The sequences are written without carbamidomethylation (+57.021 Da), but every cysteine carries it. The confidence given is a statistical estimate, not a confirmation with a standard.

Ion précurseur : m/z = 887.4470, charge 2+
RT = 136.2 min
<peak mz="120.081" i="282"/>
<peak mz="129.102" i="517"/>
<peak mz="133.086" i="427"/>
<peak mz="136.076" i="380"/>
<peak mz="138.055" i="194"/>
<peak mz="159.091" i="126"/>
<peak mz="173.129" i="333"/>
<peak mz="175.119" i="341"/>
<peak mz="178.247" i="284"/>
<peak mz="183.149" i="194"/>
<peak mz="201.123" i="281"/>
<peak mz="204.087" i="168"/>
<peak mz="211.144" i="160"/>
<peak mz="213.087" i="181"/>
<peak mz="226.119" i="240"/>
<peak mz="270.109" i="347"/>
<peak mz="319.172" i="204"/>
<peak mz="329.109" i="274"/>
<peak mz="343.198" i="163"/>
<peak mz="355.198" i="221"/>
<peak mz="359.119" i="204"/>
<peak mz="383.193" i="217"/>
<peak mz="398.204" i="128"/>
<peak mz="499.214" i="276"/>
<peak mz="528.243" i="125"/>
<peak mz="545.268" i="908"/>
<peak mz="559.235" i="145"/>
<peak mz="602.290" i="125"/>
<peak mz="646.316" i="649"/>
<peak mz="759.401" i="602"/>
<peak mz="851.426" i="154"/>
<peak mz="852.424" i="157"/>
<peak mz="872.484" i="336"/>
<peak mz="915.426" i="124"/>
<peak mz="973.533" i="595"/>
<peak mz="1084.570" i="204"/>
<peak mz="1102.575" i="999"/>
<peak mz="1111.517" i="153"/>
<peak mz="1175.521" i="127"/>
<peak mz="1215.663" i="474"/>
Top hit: SLN(+0.98)N(+0.98)QIETLLTPEGSR (65%) / SLN(+0.98)NQ(+0.98)IETLLTPEGSR (20%) / SLNN(+0.98)Q(+0.98)IETLLTPEGSR (15%)
Organism: Homo sapiens
Observed mass: 1772.879 Da
What each peak is for the leading candidate:
- a2, 173.129
- y1, 175.119
- b2, 201.123
- y3, 319.172
- internal N(+0.98)N(+0.98)Q, 359.119
- y5-NH3, 528.243
- y5, 545.268
- b5, 559.235
- y6, 646.316
- y7, 759.401
- y8, 872.484
- y9, 973.533
- y10-H2O, 1084.570
- y10, 1102.575
- y11, 1215.663

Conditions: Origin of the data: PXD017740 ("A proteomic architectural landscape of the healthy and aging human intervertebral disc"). The specimen is from Homo sapiens. Experimental condition: material: intervertebral disc; extract: 4M guanidine hydrochloride extract, tryptic peptides; fraction: high pH reversed-phase fraction 2. The peptides result from digestion with trypsin. For these measurements the instrument was Orbitrap Fusion Lumos and fragmentation was done by HCD.